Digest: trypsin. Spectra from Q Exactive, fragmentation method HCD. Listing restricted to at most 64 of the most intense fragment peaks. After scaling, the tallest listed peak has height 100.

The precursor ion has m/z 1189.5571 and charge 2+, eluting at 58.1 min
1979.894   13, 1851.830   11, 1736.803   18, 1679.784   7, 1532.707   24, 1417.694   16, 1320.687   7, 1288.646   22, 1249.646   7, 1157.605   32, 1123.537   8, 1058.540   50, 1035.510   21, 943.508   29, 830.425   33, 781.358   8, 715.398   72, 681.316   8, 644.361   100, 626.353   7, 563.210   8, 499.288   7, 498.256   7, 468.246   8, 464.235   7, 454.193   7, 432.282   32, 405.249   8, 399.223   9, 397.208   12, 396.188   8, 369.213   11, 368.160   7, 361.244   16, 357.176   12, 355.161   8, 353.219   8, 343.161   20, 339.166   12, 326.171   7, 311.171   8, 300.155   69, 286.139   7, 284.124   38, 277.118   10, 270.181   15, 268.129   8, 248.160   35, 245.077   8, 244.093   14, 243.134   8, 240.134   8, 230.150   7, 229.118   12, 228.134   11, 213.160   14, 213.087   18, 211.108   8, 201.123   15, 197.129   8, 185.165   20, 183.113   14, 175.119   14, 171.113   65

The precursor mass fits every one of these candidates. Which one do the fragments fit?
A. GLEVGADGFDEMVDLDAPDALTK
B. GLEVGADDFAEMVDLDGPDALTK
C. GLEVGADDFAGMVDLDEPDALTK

Final answer: A, GLEVGADGFDEMVDLDAPDALTK. A count of matched b and y ions gives 19 for A, 10 for B and 10 for C.

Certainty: 99%
Peak labels:
m/z 248.160: y(2)
m/z 361.244: y(3)
m/z 432.282: y(4)
m/z 644.361: y(6)
m/z 715.398: y(7)
m/z 830.425: y(8)
m/z 943.508: y(9)
m/z 1058.540: y(10)
m/z 1157.605: y(11)
m/z 1288.646: y(12)
m/z 1417.694: y(13)
m/z 1532.707: y(14)
m/z 1679.784: y(15)
m/z 1736.803: y(16)
m/z 1851.830: y(17)
m/z 1979.894: y(19)
m/z 171.113: b(2)
m/z 300.155: b(3)
m/z 399.223: b(4)
m/z 230.150: y(2)-H2O
m/z 626.353: y(6)-H2O
m/z 681.316: b(8)-H2O
m/z 201.123: EV-CO internal
m/z 211.108: EV-H2O internal
m/z 213.087: PD internal
m/z 228.134: VGA internal
m/z 229.118: EV internal
m/z 243.134: LE internal
m/z 244.093: GAD internal
m/z 245.077: DE internal
m/z 268.129: EVG-H2O internal
m/z 284.124: DAP internal
m/z 286.139: EVG internal
m/z 343.161: VGAD internal
m/z 355.161: APDA internal
m/z 357.176: EVGA internal
m/z 397.208: LDAP internal
m/z 498.256: PDALT internal